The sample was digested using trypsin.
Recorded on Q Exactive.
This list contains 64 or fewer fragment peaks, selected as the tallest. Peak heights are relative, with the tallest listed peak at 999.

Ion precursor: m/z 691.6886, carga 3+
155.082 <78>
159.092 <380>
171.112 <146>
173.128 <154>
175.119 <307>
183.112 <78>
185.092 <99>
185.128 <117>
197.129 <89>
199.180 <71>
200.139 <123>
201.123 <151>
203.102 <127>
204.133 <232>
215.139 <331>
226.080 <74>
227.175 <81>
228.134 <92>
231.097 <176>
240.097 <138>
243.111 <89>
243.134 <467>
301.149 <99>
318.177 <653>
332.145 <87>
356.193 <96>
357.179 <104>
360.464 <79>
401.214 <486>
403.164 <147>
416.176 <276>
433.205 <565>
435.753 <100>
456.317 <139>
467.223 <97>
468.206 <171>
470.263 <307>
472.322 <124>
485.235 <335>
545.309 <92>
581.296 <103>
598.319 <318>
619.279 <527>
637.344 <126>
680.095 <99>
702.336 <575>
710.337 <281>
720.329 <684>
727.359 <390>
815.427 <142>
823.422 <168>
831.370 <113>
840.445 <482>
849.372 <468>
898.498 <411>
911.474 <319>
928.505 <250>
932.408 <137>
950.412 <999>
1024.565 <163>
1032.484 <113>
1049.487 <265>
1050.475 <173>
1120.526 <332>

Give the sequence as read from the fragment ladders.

For precursor m/z 691.6886 and charge 3+: neutral mass 2072.044 Da.

For the y series, read from the C-terminus and start from water plus a proton (19.018):
y2 204.133: +185.115 = possibly G + K
y3 318.177: +114.044 = N
y4 433.205: +115.028 = D
y5 619.279: +186.074 = W
y6 720.329: +101.050 = T
y7 849.372: +129.043 = E
y8 950.412: +101.040 = T
y9 1049.487: +99.075 = V
y10 1120.526: +71.039 = A
Taking the last y ion from MH+ leaves 952.53 = a stretch that the mass alone does not identify

Reading from the N-terminal end, the b series starts at a proton (1.007):
b2 243.134: +242.127 = possibly E + L/I, or K + N
b4 485.235: +242.101 = possibly N + Q
b5 598.319: +113.084 = L/I
b6 727.359: +129.040 = E
b7 840.445: +113.086 = L/I
b9 1024.565: +184.120 = possibly A + L/I

b 840.445 plus y 1120.526 differs from the neutral mass plus two protons by 113.09 = L/I

So far the sequence reads {242.127}{242.101}LELLAVTETWDN{185.115}, with masses in place of the unread parts. Leu and Ile weigh the same, so both are written L.

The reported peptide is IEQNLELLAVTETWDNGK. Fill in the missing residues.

242.127: IE, 242.127 by calculation
242.101: QN, 242.102 by calculation
185.115: GK, 185.116 by calculation
Total: 2072.043 Da calculated, 2072.044 Da from the precursor.

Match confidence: 99%
Identified fragments:
- y2, 204.133
- y3, 318.177
- y4, 433.205
- y5, 619.279
- y6, 720.329
- y7, 849.372
- y8, 950.412
- y9, 1049.487
- y10, 1120.526
- b2, 243.134
- b4, 485.235
- b5, 598.319
- b6, 727.359
- b7, 840.445
- b9, 1024.565
- y3-NH3, 301.149
- y4-NH3, 416.176
- y7-H2O, 831.370
- y8-H2O, 932.408
- b4-H2O, 467.223
- b4-NH3, 468.206
- b5-NH3, 581.296
- b6-NH3, 710.337
- b7-NH3, 823.422
- a2, 215.139
- int. AV, 171.112
- int. VT-CO, 173.128
- int. VT-H2O, 183.112
- int. LA, 185.128
- int. LL-CO, 199.180
- int. NL-CO, 200.139
- int. VT, 201.123
- int. TE-CO, 203.102
- int. LL, 227.175
- int. NL, 228.134
- int. TE, 231.097
- int. TET, 332.145
- int. QNL, 356.193
- int. NLE, 357.179
- int. TWD, 403.164
- int. NLEL, 470.263
- immonium W, 159.092
Likely also present: FKKGDELETVILSVDPER, 3+, precursor 692.37. Ions: y1 175.119, y3 401.214, y6 702.336, y7 815.427, y8 928.505